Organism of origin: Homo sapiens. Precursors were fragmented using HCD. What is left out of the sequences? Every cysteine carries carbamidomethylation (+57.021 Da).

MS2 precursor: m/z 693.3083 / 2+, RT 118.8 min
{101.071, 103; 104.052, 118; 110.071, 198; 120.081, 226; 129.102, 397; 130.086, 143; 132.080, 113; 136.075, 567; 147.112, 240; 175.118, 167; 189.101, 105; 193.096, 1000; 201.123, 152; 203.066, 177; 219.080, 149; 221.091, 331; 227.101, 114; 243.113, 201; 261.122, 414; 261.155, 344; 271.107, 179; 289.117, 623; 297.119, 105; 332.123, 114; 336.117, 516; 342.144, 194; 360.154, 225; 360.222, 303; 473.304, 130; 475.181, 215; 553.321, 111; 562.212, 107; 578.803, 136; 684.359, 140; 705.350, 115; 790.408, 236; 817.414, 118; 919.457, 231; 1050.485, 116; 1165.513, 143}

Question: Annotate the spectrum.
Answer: 147.112 y(1), 261.155 y(2), 360.222 y(3), 473.304 y(4), 790.408 y(7), 919.457 y(8), 1050.485 y(9), 1165.513 y(10), 221.091 b(2), 336.117 b(3), 129.102 y(1)-18, 130.086 y(1)-17, 193.096 a(2), 104.052 imm. M, 136.075 imm. Y

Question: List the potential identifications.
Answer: GYDMEDAMIVNK
Estimated probability: 0.99

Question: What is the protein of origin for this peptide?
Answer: DNA-directed RNA polymerase I subunit RPA2 (POLR1B, Q9H9Y6), residues 750 to 761.

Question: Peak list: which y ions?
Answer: y1, y2, y3, y4, y7, y8, y9 and y10.

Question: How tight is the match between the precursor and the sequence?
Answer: m/z calculated: 693.3074. Resulting error: +1.3 ppm.